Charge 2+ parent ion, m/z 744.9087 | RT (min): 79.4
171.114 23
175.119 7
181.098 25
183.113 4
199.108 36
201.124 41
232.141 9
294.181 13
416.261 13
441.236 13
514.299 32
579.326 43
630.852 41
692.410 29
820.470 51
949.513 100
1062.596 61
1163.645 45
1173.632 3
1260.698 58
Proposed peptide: DIPTIEQLYALGR, probability 99%
Mods: none; Formula: C67H109N17O21; Monoisotopic mass: 1487.7984 Da; Explained intensity: 92%; Backbone bonds with an ion: 10 of 12; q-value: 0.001; Measured neutral mass: 1487.803 Da
Peak assignments: 171.114 (internal LG), 175.119 (y1), 181.098 (internal PT-18), 199.108 (internal PT), 201.124 (a2), 232.141 (y2), 416.261 (y4), 441.236 (internal PTIE), 579.326 (y5), 630.852 (y11^2), 692.410 (y6), 820.470 (y7), 949.513 (y8), 1062.596 (y9), 1163.645 (y10), 1260.698 (y11)

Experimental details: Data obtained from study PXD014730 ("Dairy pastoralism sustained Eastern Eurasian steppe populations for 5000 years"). Sample conditions: organism: Homo sapiens (ancient); material: dental calculus; extract: demineralized, SP3 protein extraction. Peptides were produced with trypsin as the protease. Spectra were acquired on Q Exactive.